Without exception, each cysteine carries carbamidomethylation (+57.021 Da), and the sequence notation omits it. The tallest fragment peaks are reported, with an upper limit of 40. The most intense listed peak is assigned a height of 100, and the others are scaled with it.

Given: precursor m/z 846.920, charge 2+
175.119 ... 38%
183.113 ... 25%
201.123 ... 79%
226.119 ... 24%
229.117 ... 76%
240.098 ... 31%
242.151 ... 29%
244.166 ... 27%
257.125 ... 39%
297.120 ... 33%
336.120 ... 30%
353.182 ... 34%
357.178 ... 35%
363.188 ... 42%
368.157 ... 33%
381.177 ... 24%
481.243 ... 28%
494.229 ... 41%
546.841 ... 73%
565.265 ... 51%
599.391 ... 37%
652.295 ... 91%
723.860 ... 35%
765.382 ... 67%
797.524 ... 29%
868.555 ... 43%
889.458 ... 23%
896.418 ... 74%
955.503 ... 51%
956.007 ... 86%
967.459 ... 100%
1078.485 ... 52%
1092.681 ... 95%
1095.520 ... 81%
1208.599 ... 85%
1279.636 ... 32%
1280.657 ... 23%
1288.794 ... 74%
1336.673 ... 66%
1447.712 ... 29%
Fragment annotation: y_3+ 363.188 | y_4+ 494.229 | y_5+ 565.265 | y_6+ 652.295 | y_7+ 765.382 | y_8+ 896.418 | y_9+ 967.459 | y_10+ 1095.520 | y_11+ 1208.599 | y_12+ 1279.636 | y_13+ 1336.673 | b_2+ 229.117 | b_3+ 357.178 | y_10-NH3+ 1078.485 | y_14-NH3+ 1447.712 | y_14-H2O++ 723.860 | a_2+ 201.123 | int LQ 242.151 | int QGA 257.125
Best match: VEQGALQAMLSAMTDK
How sure: 0.99
Modified residues: none; Elemental formula: C70H121N19O25S2; Share of listed intensity explained: 56%; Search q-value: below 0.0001; Protein: Arginine biosynthesis bifunctional protein ArgJ (argJ, Q5LWL6); Residues: 210-225; Taxon: Ruegeria pomeroyi

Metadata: Organisms in this study: Alteromonas macleodii and Ruegeria pomeroyi DSS-3. Sample details: strain: DSS-3; material: cells; medium: acetate. Proteins were proteolysed with trypsin. Measurements were performed with Orbitrap Fusion as the instrument.